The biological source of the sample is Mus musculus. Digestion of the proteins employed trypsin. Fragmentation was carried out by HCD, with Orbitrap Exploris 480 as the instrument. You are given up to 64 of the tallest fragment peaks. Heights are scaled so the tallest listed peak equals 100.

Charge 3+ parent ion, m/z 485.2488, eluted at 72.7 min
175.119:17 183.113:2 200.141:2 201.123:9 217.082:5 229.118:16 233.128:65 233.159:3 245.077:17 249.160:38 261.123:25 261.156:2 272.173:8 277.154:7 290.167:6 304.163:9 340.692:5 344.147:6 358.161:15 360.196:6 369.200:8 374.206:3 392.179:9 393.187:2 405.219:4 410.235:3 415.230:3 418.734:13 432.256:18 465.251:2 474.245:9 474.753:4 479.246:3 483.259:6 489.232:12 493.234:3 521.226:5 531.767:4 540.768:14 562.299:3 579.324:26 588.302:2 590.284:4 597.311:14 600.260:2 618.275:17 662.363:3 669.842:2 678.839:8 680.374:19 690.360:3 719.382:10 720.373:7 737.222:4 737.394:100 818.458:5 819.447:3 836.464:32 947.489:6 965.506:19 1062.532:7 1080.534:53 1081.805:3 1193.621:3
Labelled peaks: y1 (175.119), int. ID-CO (201.123), int. DE-CO (217.082), int. ID (229.118), a2 (233.128), int. DE (245.077), int. YI-CO (249.160), b2 (261.123), int. YI (277.154), y4(2+) (290.167), y2 (304.163), y5(2+) (340.692), int. DEV (344.147), int. IDE (358.161), y6-H2O(2+) (360.196), y6(2+) (369.200), b3 (374.206), int. YID (392.179), y3-NH3 (415.230), y7(2+) (418.734), y3 (432.256), y8-H2O(2+) (474.245), prec-H2O(3+) (479.246), y8(2+) (483.259), b4 (489.232), int. YIDE (521.226), y9-H2O(2+) (531.767), y9(2+) (540.768), y4-NH3 (562.299), y4 (579.324), y10-H2O(2+) (588.302), a5 (590.284), y10(2+) (597.311), b5-H2O (600.260), b5 (618.275), y5-H2O (662.363), y11-H2O(2+) (669.842), y11(2+) (678.839), y5 (680.374), y6-H2O (719.382), y6-NH3 (720.373), y6 (737.394), y7-H2O (818.458), y7-NH3 (819.447), y7 (836.464), y8-H2O (947.489), y8 (965.506), y9-H2O (1062.532), y9 (1080.534), y10 (1193.621)
Assignment: PYIDEVGTFKER - 0.99
PTMs: none
Calculated monoisotopic mass: 1452.7249 Da
Error: -0.2 ppm
Cleavages seen: 11 of 11
Source protein: Myelin protein P0 (Mpz, A0A5F8MPM4)
Position in protein: 87-98
Taxon: Mus musculus
Precursor neutral mass: 1452.725 Da
Specificity: one end was not made by the enzyme